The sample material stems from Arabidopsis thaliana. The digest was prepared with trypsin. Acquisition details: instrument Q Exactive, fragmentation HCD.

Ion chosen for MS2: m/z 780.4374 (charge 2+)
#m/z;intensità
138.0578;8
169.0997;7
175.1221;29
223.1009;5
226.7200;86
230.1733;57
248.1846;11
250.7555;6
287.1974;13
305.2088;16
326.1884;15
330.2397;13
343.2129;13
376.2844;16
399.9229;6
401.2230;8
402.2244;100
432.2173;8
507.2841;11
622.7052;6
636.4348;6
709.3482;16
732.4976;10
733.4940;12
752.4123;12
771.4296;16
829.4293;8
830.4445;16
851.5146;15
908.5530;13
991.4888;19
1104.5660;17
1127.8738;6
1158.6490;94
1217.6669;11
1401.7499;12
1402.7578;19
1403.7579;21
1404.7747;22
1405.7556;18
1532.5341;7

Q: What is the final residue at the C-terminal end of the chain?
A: R, that is, arginine.

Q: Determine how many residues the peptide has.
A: Length: 14 residues.

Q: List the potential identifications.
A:
1) [TMT6plex]-GN[Deamidated]SYGPGAGILPAR | almost certain, 99%

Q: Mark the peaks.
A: 175.1221 [y1], 343.2129 [y3], 851.5146 [y9], 908.5530 [y10], 1158.6490 [y12], 287.1974 [b1], 402.2244 [b2], 709.3482 [b5], 991.4888 [b9], 1104.5660 [b10], 1217.6669 [b11], 326.1884 [y3-NH3], 771.4296 [precursor-H2O^2+], 169.0997 [int(PA)], 230.1733 [cleaved tag]

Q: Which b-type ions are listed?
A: b1, b2, b5, b9, b10 and b11.